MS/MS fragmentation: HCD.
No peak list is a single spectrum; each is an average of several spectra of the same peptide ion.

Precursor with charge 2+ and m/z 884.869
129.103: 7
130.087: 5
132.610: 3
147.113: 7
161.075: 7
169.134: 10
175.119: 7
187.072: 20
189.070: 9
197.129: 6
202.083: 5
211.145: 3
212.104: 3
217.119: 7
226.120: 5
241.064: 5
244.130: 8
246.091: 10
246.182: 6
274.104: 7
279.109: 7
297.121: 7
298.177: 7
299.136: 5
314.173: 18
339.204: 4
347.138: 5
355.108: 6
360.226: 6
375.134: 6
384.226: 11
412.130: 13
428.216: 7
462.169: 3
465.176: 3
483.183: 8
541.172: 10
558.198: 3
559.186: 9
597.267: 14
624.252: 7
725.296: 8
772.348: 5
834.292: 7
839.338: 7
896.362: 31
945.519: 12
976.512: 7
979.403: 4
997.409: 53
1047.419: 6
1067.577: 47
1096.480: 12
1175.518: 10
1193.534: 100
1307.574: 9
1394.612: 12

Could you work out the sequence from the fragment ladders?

Converting the precursor at m/z 884.869 (2+) to neutral mass gives 1767.723 Da.

y-ion ladder, read starting at the C-terminus, from H2O plus a proton (19.018):
y1 147.113: +128.095 = K
y2 246.182: +99.069 = V
y3 360.226: +114.044 = N
y 624.252: +264.026 = unidentified residues
y 725.296: +101.044 = T
y 839.338: +114.042 = N
y 896.362: +57.024 = G
y 997.409: +101.047 = T
y 1096.480: +99.071 = V
y 1193.534: +97.054 = P
y 1307.574: +114.040 = N
y 1394.612: +87.038 = S
MH+ minus the last y ion: 374.12 = unidentified residues

Reading from the N-terminal end, the b series starts at a proton (1.007):
b2 189.070: +188.063 = a gap (could be G + M, or S + T, in either order)
b3 246.091: +57.021 = G
b4 375.134: +129.043 = E
b5 462.169: +87.035 = S

These singly charged ions give only part of the sequence: [188.063 Da]GESNPVTGNT[264.026 Da]NVK.

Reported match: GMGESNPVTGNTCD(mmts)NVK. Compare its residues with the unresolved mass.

188.063 Da is GM, whose residues add up to 188.062.
264.026 Da is CD(mmts), whose residues add up to 264.024.
Whole peptide: calculated 1767.723 Da, measured 1767.723.

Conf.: 99%
Assigned peaks: {"y11": 1193.534, "y9": 997.409, "y8": 896.362, "int GE": 187.072, "y11^2": 597.267, "y10": 1096.480, "y13": 1394.612, "int PV-CO": 169.134, "y11-H2O": 1175.518, "b3": 246.091, "y12": 1307.574, "b2": 189.070, "b6-NH3": 559.186, "y6": 725.296, "y7": 839.338, "y1": 147.113, "int GES": 274.104, "y1-H2O": 129.103, "int PVT": 298.177, "a2": 161.075, "y5": 624.252, "b4": 375.134, "y3": 360.226, "int PV": 197.129, "y2": 246.182, "y1-NH3": 130.087, "int SNP": 299.136, "a4": 347.138, "int SN": 202.083, "y9-H2O": 979.403, "b5": 462.169, "b6-H2O": 558.198, "int NP": 212.104}